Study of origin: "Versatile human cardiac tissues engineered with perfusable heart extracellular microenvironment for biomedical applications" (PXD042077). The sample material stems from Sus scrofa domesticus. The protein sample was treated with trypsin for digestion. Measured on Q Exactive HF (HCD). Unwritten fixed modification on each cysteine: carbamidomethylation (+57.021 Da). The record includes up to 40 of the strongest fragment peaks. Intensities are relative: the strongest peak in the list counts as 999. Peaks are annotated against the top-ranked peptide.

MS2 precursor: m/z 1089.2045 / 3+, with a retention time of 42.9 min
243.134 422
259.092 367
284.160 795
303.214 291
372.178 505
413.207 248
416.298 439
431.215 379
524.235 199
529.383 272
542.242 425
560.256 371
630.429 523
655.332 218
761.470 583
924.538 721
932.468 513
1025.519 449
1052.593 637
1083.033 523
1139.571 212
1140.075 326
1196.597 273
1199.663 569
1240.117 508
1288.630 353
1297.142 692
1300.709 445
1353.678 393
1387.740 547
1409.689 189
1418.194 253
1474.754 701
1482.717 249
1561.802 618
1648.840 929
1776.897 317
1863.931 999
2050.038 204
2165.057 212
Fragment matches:
1863.931: y16
1648.840: y14
284.160: b3-H2O
924.538: y7
1297.142: y23^2
1052.593: y8
1561.802: y13
761.470: y6
1199.663: y9
1387.740: y11
630.429: y5
1083.033: y19^2
932.468: y16^2
1240.117: y22^2
372.178: int(IEE)
1025.519: y18^2
1300.709: y10
416.298: y3
542.242: b5-H2O
243.134: int(IE)
1353.678: y24^2
431.215: b4
560.256: b5
259.092: int(EE)
1288.630: y23-NH3^2
1140.075: y20^2 isotope
1776.897: y15
303.214: y2
1196.597: y21^2
529.383: y4
1418.194: y25^2
1482.717: y26^2
413.207: b4-H2O
655.332: b6-H2O
1139.571: y20^2
2165.057: y19
2050.038: y18
1409.689: y25-NH3^2
Potential peptides:
  TSIEELNSNIDSVSQSSSSTFQYMTLLKR (confidence 99%)
Modifications: none; Measured neutral mass: 3264.592 Da; Residues whose order the peaks leave open: T1-I3, S12-V13, K28-R29